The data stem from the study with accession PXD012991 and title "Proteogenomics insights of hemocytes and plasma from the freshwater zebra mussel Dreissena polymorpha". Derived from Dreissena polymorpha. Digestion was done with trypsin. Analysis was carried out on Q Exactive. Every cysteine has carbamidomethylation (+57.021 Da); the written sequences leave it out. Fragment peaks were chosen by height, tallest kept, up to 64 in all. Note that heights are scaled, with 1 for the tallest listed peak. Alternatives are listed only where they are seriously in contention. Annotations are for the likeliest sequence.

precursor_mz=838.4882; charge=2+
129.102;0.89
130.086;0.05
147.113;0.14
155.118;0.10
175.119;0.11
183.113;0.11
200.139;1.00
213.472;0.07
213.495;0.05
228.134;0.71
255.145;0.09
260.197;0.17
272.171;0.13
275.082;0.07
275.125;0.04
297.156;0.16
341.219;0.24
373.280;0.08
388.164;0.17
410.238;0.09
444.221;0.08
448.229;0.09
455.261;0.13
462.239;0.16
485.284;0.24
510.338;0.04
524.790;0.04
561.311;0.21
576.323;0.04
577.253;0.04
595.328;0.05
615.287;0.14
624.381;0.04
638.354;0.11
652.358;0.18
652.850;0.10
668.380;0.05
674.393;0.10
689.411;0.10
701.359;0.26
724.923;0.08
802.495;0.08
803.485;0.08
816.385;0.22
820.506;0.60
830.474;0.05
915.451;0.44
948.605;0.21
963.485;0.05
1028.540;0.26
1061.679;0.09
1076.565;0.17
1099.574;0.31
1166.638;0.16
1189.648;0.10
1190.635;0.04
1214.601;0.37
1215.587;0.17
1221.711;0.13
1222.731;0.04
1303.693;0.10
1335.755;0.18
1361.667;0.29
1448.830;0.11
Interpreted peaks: {"y1 +K": 147.113, "y2 +I": 260.197, "y3 +I": 373.280, "y4 +H": 510.338, "y5 +N": 624.381, "y7 +PV": 820.506, "y8 +K": 948.605, "y9 +I": 1061.679, "y10 +C": 1221.711, "y11 +N": 1335.755, "y11++": 668.380, "y12 +L": 1448.830, "y12++": 724.923, "b2 +NI": 228.134, "b3 +L": 341.219, "b4 +N": 455.261, "b5 +C": 615.287, "b10": 1166.638, "b11 +H": 1303.693, "b11++": 652.358, "y1-H2O": 129.102, "y1-NH3": 130.086, "y7-NH3": 803.485, "a2": 200.139, "int. NC": 275.082, "int. LNC": 388.164, "int. PVNH": 448.229, "int. PVNHI": 561.311, "int. PVNHII": 674.393}
Possible identities:
#1 NILNCIKPVNHIIK (99%)
Molecular formula: C75H130N22O19S
Monoisotopic mass: 1674.9603 Da
Error: +0.9 ppm
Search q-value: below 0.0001
From protein: glutamate dehydrogenase [NAD(P)(+)] (DPMN_024306, A0A9D4LPJ0)
Position in protein: 89-102
Residues whose order the peaks leave open: N1-I2, P8-V9